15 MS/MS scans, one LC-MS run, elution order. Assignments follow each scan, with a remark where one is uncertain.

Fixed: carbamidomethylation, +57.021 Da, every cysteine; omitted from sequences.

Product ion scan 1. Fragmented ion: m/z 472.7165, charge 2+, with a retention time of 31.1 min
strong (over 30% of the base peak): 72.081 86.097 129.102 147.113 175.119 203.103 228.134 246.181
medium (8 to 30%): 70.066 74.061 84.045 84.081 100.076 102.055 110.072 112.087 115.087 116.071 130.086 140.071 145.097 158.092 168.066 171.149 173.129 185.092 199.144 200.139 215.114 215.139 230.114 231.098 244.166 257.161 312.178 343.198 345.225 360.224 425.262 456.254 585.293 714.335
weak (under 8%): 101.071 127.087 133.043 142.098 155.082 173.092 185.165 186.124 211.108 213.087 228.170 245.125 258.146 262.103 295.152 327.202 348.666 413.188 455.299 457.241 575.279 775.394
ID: TEECLHR - confident
Theoretical neutral mass: 943.4182 Da
Order taken from the database: T1-E2
Peak assignments:
* 74.061 = a1
* 84.045 = imm(E-18)
* 86.097 = imm(L/I)
* 102.055 = imm(E)
* 110.072 = imm(H)
* 112.087 = imm(R-17)
* 133.043 = imm(C(cam))
* 158.092 = y1-17
* 175.119 = y1
* 203.103 = a2
* 213.087 = b2-18
* 231.098 = b2
* 295.152 = y2-17
* 312.178 = y2
* 348.666 = y5-18(2+)
* 413.188 = y6-18(2+)
* 425.262 = y3
* 585.293 = y4
* 714.335 = y5

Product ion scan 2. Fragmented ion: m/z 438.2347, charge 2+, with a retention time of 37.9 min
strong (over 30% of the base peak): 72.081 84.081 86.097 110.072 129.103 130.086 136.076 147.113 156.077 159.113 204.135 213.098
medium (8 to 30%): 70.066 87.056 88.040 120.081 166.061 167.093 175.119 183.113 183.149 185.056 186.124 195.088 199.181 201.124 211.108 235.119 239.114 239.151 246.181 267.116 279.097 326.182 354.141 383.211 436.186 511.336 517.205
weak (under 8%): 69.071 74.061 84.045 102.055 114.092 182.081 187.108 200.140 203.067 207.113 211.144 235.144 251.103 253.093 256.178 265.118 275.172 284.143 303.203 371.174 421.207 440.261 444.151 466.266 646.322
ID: THDYIVK - confident
Theoretical neutral mass: 874.4549 Da
Species: Staphylococcus aureus
Order taken from the database: T1-H2
Peak assignments:
* 72.081 = imm(V)
* 74.061 = a1
* 84.081 = imm(K-17)
* 86.097 = imm(L/I)
* 88.040 = imm(D)
* 110.072 = imm(H)
* 129.103 = y1-18
* 130.086 = y1-17
* 136.076 = imm(Y)
* 147.113 = y1
* 239.114 = b2
* 246.181 = y2
* 354.141 = b3
* 517.205 = b4

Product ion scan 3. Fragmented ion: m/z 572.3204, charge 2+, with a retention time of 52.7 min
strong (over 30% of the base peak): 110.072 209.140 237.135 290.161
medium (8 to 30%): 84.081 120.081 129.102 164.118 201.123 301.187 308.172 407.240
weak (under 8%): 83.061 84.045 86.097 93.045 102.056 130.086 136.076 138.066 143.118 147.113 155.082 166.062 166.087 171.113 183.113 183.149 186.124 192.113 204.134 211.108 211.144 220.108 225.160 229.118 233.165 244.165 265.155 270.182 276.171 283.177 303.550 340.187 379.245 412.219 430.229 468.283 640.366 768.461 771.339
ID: EVFKPIEPGK - fairly confident
Theoretical neutral mass: 1142.6336 Da
Species: Staphylococcus aureus
Order taken from the database: E1-V2, P5-I6
Peak assignments:
* 84.045 = imm(E-18)
* 84.081 = imm(K-17)
* 86.097 = imm(L/I)
* 102.056 = a1
* 120.081 = imm(F)
* 129.102 = y1-18
* 130.086 = y1-17
* 147.113 = y1
* 186.124 = y2-18
* 201.123 = a2
* 204.134 = y2
* 211.108 = b2-18
* 229.118 = b2
* 283.177 = y3-18
* 301.187 = y3
* 412.219 = y4-18
* 430.229 = y4
* 640.366 = y6
* 768.461 = y7

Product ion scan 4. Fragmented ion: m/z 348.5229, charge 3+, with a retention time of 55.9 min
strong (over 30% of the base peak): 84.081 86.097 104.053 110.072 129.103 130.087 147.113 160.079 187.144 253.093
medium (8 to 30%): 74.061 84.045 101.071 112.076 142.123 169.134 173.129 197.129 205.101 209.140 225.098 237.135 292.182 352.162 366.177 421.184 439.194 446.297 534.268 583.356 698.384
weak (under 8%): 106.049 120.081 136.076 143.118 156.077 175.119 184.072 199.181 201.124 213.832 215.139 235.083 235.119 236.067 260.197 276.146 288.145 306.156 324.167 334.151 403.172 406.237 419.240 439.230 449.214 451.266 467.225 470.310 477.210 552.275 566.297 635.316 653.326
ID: MTIDHVSIK - confident
Theoretical neutral mass: 1042.5481 Da
Species: Staphylococcus aureus
Order taken from the database: M1-T2, V6-S7
Peak assignments:
* 74.061 = y1(2+)
* 84.081 = imm(K-17)
* 86.097 = imm(L/I)
* 104.053 = imm(M)
* 110.072 = imm(H)
* 129.103 = y1-18
* 130.087 = y1-17
* 147.113 = y1
* 205.101 = a2
* 215.139 = y4-17(2+)
* 260.197 = y2
* 292.182 = y5(2+)
* 306.156 = internal HVS-18
* 324.167 = internal HVS
* 352.162 = internal DHV
* 366.177 = internal IDH
* 406.237 = y7(2+)
* 439.194 = internal DHVS
* 446.297 = y4
* 467.225 = internal TIDH
* 583.356 = y5
* 698.384 = y6

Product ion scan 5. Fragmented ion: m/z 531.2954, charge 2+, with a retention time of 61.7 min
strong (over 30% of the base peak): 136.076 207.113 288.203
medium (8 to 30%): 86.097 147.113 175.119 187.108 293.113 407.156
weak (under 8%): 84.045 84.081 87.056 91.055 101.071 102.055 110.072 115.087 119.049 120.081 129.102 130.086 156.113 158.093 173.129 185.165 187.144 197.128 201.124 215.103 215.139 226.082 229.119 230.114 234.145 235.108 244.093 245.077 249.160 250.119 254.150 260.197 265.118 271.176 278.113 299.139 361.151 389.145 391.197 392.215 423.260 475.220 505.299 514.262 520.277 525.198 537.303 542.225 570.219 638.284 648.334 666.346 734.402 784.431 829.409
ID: DVITQISASK - fairly confident
Theoretical neutral mass: 1060.5764 Da
Order taken from the database: D1-V2, T4-Q5, S7-A8
Peak assignments:
* 84.045 = imm(Q-17)
* 84.081 = imm(K-17)
* 86.097 = imm(L/I)
* 101.071 = imm(Q)
* 129.102 = y1-18
* 130.086 = y1-17
* 147.113 = y1
* 187.108 = a2
* 215.103 = b2
* 234.145 = y2
* 392.215 = y4
* 505.299 = y5
* 734.402 = y7

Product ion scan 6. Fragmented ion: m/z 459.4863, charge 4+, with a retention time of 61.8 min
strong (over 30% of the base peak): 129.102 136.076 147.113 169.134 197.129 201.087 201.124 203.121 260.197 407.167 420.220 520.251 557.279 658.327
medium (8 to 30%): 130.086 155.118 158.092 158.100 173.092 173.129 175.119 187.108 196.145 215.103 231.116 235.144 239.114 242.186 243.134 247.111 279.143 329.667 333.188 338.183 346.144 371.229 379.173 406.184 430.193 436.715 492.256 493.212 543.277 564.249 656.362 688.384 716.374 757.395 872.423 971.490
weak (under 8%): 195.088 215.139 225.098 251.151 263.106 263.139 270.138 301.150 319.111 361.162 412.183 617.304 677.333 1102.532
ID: QGTHLPVMVDVTHSTGR - confident
Theoretical neutral mass: 1833.9156 Da
Order taken from the database: Q1-V7, T15-G16
Peak assignments:
* 158.092 = a2
* 175.119 = y1
* 270.138 = y5-18(2+)
* 279.143 = y5(2+)
* 329.667 = y6(2+)
* 333.188 = y3
* 338.183 = internal VTH
* 346.144 = internal MVD
* 406.184 = b4-18
* 407.167 = b4-17
* 420.220 = y4
* 436.715 = y8(2+)
* 520.251 = b5-17
* 557.279 = y5
* 617.304 = b6-17
* 658.327 = y6
* 716.374 = b7-17
* 757.395 = y7
* 872.423 = y8
* 971.490 = y9
* 1102.532 = y10

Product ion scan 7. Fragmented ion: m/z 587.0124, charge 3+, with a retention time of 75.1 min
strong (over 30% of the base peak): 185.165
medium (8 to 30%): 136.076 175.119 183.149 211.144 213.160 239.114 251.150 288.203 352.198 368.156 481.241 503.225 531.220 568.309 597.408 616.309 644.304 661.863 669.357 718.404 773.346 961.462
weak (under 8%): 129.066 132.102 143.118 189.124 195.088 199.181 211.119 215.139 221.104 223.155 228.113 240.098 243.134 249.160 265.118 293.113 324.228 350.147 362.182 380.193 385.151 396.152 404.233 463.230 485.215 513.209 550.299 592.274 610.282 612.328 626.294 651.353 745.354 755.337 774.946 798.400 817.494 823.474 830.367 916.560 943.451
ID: IPLIVLTSDRPHELR - confident
Theoretical neutral mass: 1758.0152 Da
Species: Staphylococcus aureus
Order taken from the database: L6-D9, P11-E13
Peak assignments:
* 175.119 = y1
* 183.149 = a2
* 211.144 = b2
* 288.203 = y2
* 324.228 = b3
* 404.233 = y6(2+)
* 612.328 = y10(2+)
* 651.353 = y5
* 661.863 = y11(2+)
* 718.404 = y12(2+)
* 774.946 = y13(2+)
* 823.474 = y14(2+)

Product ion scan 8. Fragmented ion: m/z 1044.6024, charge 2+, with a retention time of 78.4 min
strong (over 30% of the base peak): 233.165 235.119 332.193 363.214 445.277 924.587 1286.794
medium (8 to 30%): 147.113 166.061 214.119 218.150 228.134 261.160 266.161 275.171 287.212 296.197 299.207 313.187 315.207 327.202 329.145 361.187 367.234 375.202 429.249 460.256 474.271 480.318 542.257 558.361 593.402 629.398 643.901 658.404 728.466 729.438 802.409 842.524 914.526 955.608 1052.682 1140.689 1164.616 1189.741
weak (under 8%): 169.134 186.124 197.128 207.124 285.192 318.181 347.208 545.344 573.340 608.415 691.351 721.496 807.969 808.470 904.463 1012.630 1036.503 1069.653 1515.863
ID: FIGGVVNDPHKPVVAILGGAK - confident
Theoretical neutral mass: 2087.1891 Da
Order taken from the database: F1-I2, N7-D8, P12-V13
Peak assignments:
* 147.113 = y1
* 169.134 = internal PV-28
* 186.124 = internal VN-28
* 197.128 = internal PV
* 207.124 = internal PH-28
* 214.119 = internal VN
* 218.150 = y2
* 228.134 = internal IGG
* 233.165 = a2
* 235.119 = internal PH
* 261.160 = b2
* 266.161 = internal HK
* 275.171 = y3
* 296.197 = internal PVV
* 313.187 = internal VVN
* 318.181 = b3
* 327.202 = internal IGGV
* 329.145 = internal VND
* 332.193 = y4
* 347.208 = a4
* 363.214 = internal PHK
* 367.234 = internal PVVA
* 375.202 = b4
* 445.277 = y5
* 474.271 = b5
* 480.318 = internal PVVAI
* 545.344 = a6
* 558.361 = y6
* 573.340 = b6
* 593.402 = internal PVVAIL
* 629.398 = y7
* 643.901 = y13(2+)
* 658.404 = internal PHKPVV
* 728.466 = y8
* 802.409 = b8
* 807.969 = y16(2+)
* 808.470 = y16(2+) M+1
* 914.526 = y19(2+)
* 924.587 = y10
* 1052.682 = y11
* 1164.616 = b11
* 1189.741 = y12
* 1286.794 = y13
* 1515.863 = y15

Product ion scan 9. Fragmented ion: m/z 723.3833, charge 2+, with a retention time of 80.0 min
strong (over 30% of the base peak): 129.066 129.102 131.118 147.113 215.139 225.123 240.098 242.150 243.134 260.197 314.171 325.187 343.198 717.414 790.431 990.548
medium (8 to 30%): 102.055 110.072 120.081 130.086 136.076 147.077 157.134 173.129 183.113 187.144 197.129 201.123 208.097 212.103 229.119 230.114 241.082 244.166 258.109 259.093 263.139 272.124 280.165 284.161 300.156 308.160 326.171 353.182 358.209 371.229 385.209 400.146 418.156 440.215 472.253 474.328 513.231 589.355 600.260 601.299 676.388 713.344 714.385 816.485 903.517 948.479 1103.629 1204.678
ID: IEAAISFIENNPK - confident
Theoretical neutral mass: 1444.7562 Da
Species: Staphylococcus aureus
Order taken from the database: I1-E2, S6-F7
Peak assignments:
* 102.055 = imm(E)
* 120.081 = imm(F)
* 129.102 = y1-18
* 130.086 = y1-17
* 147.113 = y1
* 215.139 = a2
* 225.123 = b2-18
* 243.134 = b2
* 244.166 = y2
* 272.124 = internal EAA
* 314.171 = b3
* 343.198 = internal AAIS
* 358.209 = y3
* 385.209 = b4
* 472.253 = y4
* 601.299 = y5
* 714.385 = y6
* 948.479 = y8

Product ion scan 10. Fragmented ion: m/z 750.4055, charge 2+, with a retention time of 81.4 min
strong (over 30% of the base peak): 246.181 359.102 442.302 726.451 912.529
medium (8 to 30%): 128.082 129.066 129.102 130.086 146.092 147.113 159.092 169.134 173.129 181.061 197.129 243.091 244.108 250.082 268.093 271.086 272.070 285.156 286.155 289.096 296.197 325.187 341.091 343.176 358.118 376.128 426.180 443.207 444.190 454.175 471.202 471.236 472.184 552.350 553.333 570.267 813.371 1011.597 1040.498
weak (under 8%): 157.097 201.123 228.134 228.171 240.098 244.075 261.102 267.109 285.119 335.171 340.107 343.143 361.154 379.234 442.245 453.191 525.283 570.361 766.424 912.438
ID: QCSIVWGVQPVVK - confident
Theoretical neutral mass: 1498.7966 Da
Species: Staphylococcus aureus
Order taken from the database: Q1-C2, G7-V8, P10-V11
Peak assignments:
* 129.102 = y1-18
* 130.086 = y1-17
* 147.113 = y1
* 157.097 = internal GV
* 159.092 = imm(W)
* 169.134 = internal PV-28
* 173.129 = internal SI-28
* 197.129 = internal PV
* 201.123 = internal SI
* 228.134 = internal VQ
* 228.171 = y2-18
* 244.108 = internal WG
* 246.181 = y2
* 261.102 = a2
* 271.086 = b2-18
* 272.070 = b2-17
* 285.156 = internal GVQ
* 286.155 = internal VW
* 289.096 = b2
* 296.197 = internal PVV
* 325.187 = internal VQP
* 343.143 = internal CSI-18
* 343.176 = internal VWG
* 358.118 = b3-18
* 359.102 = b3-17
* 361.154 = internal CSI
* 376.128 = b3
* 442.245 = internal VWGV
* 442.302 = y4
* 471.202 = b4-18
* 471.236 = internal WGVQ
* 472.184 = b4-17
* 553.333 = y5-17
* 570.267 = b5-18
* 570.361 = y5
* 726.451 = y7
* 813.371 = b7-18
* 912.438 = b8-18
* 912.529 = y8
* 1011.597 = y9
* 1040.498 = b9-18

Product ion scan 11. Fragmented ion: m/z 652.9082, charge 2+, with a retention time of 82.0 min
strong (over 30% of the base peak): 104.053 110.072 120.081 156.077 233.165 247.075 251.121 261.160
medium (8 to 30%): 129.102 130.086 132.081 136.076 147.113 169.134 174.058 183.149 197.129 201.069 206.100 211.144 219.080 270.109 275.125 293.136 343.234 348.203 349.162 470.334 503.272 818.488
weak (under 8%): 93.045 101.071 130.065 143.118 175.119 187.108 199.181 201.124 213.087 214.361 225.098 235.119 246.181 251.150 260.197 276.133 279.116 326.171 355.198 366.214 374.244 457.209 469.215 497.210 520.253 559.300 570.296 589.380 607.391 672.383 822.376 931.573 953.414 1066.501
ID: LFILPNHPIIK - confident
Theoretical neutral mass: 1303.8016 Da
Order taken from the database: L1-F2, P5-N6, P8-I9
Peak assignments:
* 110.072 = imm(H)
* 120.081 = imm(F)
* 129.102 = y1-18
* 130.086 = y1-17
* 147.113 = y1
* 233.165 = a2
* 260.197 = y2
* 261.160 = b2
* 348.203 = internal HPI
* 349.162 = internal PNH
* 374.244 = b3
* 470.334 = y4
* 559.300 = internal PNHPI
* 607.391 = y5
* 672.383 = internal PNHPII
* 818.488 = y7
* 931.573 = y8

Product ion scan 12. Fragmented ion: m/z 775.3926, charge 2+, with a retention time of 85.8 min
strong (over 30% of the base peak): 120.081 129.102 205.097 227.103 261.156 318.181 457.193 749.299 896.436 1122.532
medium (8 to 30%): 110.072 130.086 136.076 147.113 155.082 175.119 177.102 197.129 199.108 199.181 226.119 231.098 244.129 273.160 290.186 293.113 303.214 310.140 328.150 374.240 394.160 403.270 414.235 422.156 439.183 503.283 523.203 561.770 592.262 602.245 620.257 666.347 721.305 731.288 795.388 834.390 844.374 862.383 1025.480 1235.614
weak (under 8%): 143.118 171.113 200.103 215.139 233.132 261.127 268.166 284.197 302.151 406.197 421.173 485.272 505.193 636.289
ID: AQMTM[+15.9949]VQAINDALK - doubtful; or AQM[+15.9949]TMVQAINDALK - doubtful
Peak assignments for the leading candidate:
* 129.102 = y1-18
* 130.086 = y1-17
* 147.113 = y1
* 200.103 = b2

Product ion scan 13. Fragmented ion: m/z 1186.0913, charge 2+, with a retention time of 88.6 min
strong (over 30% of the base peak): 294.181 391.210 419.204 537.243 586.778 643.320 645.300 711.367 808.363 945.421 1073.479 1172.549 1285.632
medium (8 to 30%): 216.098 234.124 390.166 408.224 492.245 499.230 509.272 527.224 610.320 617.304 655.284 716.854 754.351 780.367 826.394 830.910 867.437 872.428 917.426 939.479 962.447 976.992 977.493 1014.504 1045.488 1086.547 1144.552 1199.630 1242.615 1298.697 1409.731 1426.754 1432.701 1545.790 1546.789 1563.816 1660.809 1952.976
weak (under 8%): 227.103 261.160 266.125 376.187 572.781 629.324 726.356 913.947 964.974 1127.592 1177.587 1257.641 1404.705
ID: [-17.0265]-QGIHPEYHQVIFLDTTTNFK - confident
Theoretical neutral mass: 2370.1644 Da
Species: Staphylococcus aureus
Order taken from the database: Q1-H4, P5-E6, F19-K20
Peak assignments:
* 216.098 = internal TN
* 227.103 = internal PE
* 261.160 = internal IF
* 266.125 = internal HQ
* 294.181 = y2
* 376.187 = internal FLD
* 390.166 = internal PEY
* 391.210 = a4
* 408.224 = y3
* 419.204 = b4
* 492.245 = y4-17
* 499.230 = b5-17
* 509.272 = y4
* 527.224 = internal HPEY
* 586.778 = b10(2+)
* 610.320 = y5
* 617.304 = a6
* 643.320 = b11(2+)
* 645.300 = b6
* 655.284 = internal PEYHQ
* 711.367 = y6
* 716.854 = b12(2+)
* 754.351 = internal PEYHQV
* 780.367 = a7
* 808.363 = b7
* 826.394 = y7
* 830.910 = b14(2+)
* 872.428 = b15-18(2+)
* 917.426 = a8
* 939.479 = y8
* 945.421 = b8
* 976.992 = y16(2+)
* 977.493 = y16(2+) M+1
* 1045.488 = a9
* 1073.479 = b9
* 1086.547 = y9
* 1144.552 = a10
* 1172.549 = b10
* 1199.630 = y10
* 1257.641 = a11
* 1285.632 = b11
* 1298.697 = y11
* 1404.705 = a12
* 1409.731 = y12-17
* 1426.754 = y12
* 1432.701 = b12
* 1545.790 = b13
* 1546.789 = y13-17
* 1563.816 = y13
* 1660.809 = b14
* 1952.976 = y16

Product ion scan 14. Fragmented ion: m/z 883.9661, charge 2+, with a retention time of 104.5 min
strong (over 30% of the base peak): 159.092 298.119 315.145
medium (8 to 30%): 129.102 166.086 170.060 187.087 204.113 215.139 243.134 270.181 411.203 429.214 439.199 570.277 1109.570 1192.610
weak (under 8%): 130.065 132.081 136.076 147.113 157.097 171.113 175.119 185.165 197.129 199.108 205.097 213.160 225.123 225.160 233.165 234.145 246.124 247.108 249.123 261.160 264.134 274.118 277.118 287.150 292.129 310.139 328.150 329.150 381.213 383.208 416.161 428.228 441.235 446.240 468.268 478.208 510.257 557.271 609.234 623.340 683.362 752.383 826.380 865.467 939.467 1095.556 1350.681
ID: GVLFGTPTELEIEFSK - fairly confident
Theoretical neutral mass: 1765.9138 Da
Species: Staphylococcus aureus
Order taken from the database: G1-V2, G5-T6, T8-E9
Peak assignments:
* 129.102 = a2
* 147.113 = y1
* 157.097 = b2
* 234.145 = y2
* 270.181 = b3
* 381.213 = y3
* 510.257 = y4
* 623.340 = y5
* 752.383 = y6
* 865.467 = y7
* 1095.556 = y9
* 1192.610 = y10
* 1350.681 = y12

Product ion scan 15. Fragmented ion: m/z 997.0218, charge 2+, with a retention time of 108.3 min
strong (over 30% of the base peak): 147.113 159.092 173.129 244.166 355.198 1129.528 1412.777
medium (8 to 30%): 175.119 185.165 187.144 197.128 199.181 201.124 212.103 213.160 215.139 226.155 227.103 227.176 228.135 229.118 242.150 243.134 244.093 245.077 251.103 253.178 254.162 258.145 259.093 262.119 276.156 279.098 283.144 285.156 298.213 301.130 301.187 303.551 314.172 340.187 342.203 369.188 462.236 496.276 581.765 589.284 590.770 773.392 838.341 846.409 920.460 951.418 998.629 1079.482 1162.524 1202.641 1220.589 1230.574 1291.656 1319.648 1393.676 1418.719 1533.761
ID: KGCDETFIQTLLTLEPK - fairly confident
Theoretical neutral mass: 1992.0238 Da
Species: Staphylococcus aureus
Order taken from the database: K1-F7, L11-E15
Peak assignments:
* 147.113 = y1
* 226.155 = y2-18
* 244.166 = y2
* 340.187 = internal LEP
* 355.198 = y3-18
* 581.765 = b10-18(2+)
* 590.770 = b10(2+)
* 838.341 = b7
* 951.418 = b8
* 1079.482 = b9
* 1162.524 = b10-18

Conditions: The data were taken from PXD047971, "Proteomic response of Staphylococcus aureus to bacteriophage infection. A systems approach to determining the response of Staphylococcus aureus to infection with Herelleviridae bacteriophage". Sample: Staphylococcus aureus. Experimental condition: strain: SA191REV (sequence type 239); material: cells; medium: LB. For digestion, trypsin was used. Run on Q Exactive HF.